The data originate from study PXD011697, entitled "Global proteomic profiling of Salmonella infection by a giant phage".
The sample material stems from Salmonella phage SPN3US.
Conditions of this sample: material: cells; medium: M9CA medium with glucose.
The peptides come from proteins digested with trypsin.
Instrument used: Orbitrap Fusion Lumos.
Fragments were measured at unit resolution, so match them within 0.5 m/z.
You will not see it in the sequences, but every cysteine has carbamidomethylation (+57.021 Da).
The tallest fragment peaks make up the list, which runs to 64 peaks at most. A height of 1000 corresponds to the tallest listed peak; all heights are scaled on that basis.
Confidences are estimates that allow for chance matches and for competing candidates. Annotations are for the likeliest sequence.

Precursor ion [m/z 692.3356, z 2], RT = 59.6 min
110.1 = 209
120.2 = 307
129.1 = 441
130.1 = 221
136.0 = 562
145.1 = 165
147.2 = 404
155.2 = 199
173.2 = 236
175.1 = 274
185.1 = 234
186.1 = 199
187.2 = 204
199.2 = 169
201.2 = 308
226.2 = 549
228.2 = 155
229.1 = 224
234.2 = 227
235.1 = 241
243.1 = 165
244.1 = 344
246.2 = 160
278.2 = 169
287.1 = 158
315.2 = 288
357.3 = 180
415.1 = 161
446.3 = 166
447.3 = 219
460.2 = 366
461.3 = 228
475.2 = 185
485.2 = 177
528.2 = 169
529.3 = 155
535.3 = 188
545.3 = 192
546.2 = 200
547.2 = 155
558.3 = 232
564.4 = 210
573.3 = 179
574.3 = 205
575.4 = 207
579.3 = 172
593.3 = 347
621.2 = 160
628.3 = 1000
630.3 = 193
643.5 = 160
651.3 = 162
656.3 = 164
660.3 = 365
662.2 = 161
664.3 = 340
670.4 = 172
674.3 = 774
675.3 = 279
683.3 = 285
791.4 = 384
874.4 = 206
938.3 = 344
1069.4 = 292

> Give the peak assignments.
120.2 [immonium F], 129.1 [y1-H2O], 145.1 [a2], 147.2 [y1], 155.2 [b2-H2O], 173.2 [b2], 226.2 [b3-H2O], 228.2 [y2-H2O], 229.1 [y2-NH3], 244.1 [b3], 246.2 [y2], 287.1 [a4], 315.2 [b4], 446.3 [b5], 535.3 [y9^2], 575.4 [b6-H2O], 593.3 [b6], 674.3 [b7-H2O], 675.3 [b7-H2O 13C], 683.3 [precursor-H2O^2], 791.4 [y7], 938.3 [y8], 1069.4 [y9]

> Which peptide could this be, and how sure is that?
ATAAMM[Oxidation]VPFDSVK
Estimated confidence: 98%